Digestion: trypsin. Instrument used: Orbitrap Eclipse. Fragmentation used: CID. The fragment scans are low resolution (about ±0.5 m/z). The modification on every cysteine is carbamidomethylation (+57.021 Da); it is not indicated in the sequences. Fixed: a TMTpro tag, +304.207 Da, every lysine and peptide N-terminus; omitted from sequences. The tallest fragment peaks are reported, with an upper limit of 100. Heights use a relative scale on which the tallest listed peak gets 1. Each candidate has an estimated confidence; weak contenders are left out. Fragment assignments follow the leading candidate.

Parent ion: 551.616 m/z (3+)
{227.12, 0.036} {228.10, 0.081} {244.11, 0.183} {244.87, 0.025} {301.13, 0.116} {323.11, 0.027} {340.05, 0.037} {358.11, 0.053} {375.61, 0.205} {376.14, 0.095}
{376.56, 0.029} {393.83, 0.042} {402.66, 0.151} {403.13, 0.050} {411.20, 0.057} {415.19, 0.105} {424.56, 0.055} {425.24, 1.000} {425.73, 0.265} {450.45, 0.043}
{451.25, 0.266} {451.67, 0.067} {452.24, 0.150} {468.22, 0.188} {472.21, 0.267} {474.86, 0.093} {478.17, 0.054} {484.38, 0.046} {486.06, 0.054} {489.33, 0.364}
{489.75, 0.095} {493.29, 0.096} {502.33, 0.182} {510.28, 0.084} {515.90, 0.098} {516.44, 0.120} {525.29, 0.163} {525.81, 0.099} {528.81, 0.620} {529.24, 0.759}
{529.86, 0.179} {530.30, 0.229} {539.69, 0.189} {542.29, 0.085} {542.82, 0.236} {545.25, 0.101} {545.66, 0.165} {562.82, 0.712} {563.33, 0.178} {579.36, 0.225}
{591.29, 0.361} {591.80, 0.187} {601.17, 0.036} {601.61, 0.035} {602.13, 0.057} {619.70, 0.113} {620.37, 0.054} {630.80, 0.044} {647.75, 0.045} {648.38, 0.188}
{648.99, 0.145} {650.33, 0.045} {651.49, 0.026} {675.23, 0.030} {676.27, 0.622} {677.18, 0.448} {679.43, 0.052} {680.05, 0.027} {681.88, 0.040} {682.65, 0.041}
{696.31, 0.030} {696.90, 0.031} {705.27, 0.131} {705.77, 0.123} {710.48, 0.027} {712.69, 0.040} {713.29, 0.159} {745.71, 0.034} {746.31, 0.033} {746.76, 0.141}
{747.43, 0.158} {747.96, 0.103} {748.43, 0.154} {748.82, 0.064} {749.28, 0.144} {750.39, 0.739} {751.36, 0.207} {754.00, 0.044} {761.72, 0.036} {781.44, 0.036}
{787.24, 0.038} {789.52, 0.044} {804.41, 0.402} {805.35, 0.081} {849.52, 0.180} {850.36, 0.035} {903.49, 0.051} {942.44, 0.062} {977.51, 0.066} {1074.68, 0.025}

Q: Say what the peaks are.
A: y2 +PQ at 244.11, y3 +G at 301.13, y4 +G at 358.11, y5 +G at 415.19, y6 +G at 472.21, y7 +G at 529.24, y8 +F at 676.27, y9 +Q at 804.41, y10 +V at 903.49, b1 +Y at 468.22, b4 +PGG at 679.43, b5 +A at 750.39, b6 +V at 849.52, b6++ at 425.24, b7 +Q at 977.51, b7++ at 489.33, b8++ +F at 562.82, b9++ +G at 591.29, b11++ +GG at 648.38, b13++ +GG at 705.27, b14++ +P at 754.00, y2-NH3 at 227.12, precursor-H2O+++ at 545.66, b5 M+1 at 751.36, y9 M+1 at 805.35, b6 M+1 at 850.36

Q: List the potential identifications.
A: YPGGAVQFGGGGGPQ
Match probability: 99%

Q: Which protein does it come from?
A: Lipoprotein (KY5_7457, A0A291QM08), residues 173 to 187.

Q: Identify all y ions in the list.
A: y2, y3, y4, y5, y6, y7, y8, y9 and y10.

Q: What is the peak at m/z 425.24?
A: m/z 425.24 represents b6++, namely the first 6 residues (YPGGAV), charge 2+.